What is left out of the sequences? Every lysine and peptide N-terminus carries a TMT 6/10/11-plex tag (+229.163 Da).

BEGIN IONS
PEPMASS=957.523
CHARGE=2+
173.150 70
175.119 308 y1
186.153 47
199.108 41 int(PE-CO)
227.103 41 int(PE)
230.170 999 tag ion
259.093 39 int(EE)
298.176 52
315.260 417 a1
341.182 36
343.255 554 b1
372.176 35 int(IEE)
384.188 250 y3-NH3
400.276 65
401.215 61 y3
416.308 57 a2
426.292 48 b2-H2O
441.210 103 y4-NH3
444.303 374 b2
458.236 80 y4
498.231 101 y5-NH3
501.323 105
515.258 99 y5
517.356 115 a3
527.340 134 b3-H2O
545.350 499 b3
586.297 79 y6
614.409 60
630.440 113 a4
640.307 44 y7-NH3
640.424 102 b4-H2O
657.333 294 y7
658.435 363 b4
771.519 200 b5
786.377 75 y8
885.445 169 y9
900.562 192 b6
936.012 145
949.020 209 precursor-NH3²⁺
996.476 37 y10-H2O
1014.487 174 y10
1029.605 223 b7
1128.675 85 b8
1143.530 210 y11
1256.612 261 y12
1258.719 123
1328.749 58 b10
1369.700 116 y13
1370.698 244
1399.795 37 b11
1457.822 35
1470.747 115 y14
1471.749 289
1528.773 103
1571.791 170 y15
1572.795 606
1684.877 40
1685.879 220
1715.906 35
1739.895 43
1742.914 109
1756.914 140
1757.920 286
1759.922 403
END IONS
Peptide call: LTTIIEEVEAAGGPER, confident, 99%
Molecular formula: C80[13C]4H141N20[15N]O29 | Matched intensity: 70% | Observed mass: 1913.031 Da | Residues whose order the peaks leave open: P14-E15

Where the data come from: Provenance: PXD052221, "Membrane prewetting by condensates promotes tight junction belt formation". This one is from Canis lupus familiaris. Conditions of this sample: strain: MDCK-II. Proteolytic enzyme: trypsin. Which instrument? Orbitrap Fusion Lumos.